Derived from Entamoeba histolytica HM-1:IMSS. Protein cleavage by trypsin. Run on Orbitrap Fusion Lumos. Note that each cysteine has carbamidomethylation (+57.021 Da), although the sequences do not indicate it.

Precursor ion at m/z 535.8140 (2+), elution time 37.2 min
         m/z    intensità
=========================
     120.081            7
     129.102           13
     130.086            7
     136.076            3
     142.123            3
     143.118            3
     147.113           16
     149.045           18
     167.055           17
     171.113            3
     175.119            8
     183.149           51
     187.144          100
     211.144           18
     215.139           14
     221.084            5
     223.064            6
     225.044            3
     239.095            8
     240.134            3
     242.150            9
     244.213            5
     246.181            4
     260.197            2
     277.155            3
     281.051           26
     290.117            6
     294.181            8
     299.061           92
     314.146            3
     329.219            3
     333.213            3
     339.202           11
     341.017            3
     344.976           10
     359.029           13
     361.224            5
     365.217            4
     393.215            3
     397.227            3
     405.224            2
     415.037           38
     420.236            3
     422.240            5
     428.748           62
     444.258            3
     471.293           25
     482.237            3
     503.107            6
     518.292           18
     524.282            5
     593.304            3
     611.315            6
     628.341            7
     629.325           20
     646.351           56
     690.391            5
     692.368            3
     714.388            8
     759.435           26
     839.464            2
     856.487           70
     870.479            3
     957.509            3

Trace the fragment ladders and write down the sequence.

The uncharged mass of the precursor at m/z 535.8140 (2+) is 1069.613 Da.

y ladder, read from the C-terminal end, beginning with water plus a proton (19.018):
y1 147.113: +128.095 = K
y2 246.181: +99.068 = V
y3 333.213: +87.032 = S
y5 518.292: +185.079 = tentatively A + N, or G + Q, order unknown
y6 646.351: +128.059 = Q
y7 759.435: +113.084 = L/I
y8 856.487: +97.052 = P
What is left from the last y ion to MH+: 214.13 = tentatively L/I + T, order unknown

These steps get as far as [214.13 Da]PLQ[185.079 Da]SVK, leaving the gaps open. Each L may be isoleucine.

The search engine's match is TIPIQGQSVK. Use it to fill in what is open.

The gap of 214.13 is TI, calculated 214.132.
The gap of 185.079 is GQ, calculated 185.080.
Its calculated mass is 1069.613 Da, and the precursor gives 1069.613.

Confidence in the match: high, 99%
Fragment annotation:
* 147.113 = y1 +K
* 246.181 = y2 +V
* 333.213 = y3 +S
* 518.292 = y5 +GQ
* 646.351 = y6 +Q
* 759.435 = y7 +I
* 856.487 = y8 +P
* 428.748 = y8++
* 215.139 = b2 +TI
* 129.102 = y1-H2O
* 130.086 = y1-NH3
* 628.341 = y6-H2O
* 629.325 = y6-NH3
* 839.464 = y8-NH3
* 420.236 = y8-NH3++
* 294.181 = b3-H2O
* 187.144 = a2
* 183.149 = internal IP-CO
* 211.144 = internal IP
* 242.150 = internal IQ
* 314.146 = internal QGQ
* 339.202 = internal PIQ
* 524.282 = internal PIQGQ
* 611.315 = internal PIQGQS